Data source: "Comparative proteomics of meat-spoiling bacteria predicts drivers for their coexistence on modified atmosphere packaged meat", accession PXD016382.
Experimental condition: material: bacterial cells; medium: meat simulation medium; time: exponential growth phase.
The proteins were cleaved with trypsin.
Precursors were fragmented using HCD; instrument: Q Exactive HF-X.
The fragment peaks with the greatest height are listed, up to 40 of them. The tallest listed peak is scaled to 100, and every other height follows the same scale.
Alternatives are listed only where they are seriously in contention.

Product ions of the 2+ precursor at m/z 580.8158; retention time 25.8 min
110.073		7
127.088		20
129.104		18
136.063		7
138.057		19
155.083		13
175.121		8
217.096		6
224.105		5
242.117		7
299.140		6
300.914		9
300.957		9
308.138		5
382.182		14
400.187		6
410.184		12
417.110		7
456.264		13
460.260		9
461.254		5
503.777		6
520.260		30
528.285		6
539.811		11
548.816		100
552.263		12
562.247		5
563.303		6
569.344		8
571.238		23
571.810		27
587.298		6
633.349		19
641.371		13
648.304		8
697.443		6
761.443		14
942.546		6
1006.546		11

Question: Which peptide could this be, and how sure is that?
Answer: GPSGTKLPM[+15.9949]TR
Reliability: 0.99

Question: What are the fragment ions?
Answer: 175.121: y1 | 520.260: y4 | 633.349: y5 | 761.443: y6 | 460.260: y8++ | 1006.546: y9 | 503.777: y9++ | 155.083: b2 | 242.117: b3 | 299.140: b4 | 400.187: b5 | 528.285: b6 | 641.371: b7 | 456.264: y4-CH4SO | 569.344: y5-CH4SO | 697.443: y6-CH4SO | 942.546: y9-CH4SO | 224.105: b3-H2O | 382.182: b5-H2O | 127.088: a2 | 548.816: p-CH4SO++ | 571.810: p-H2O++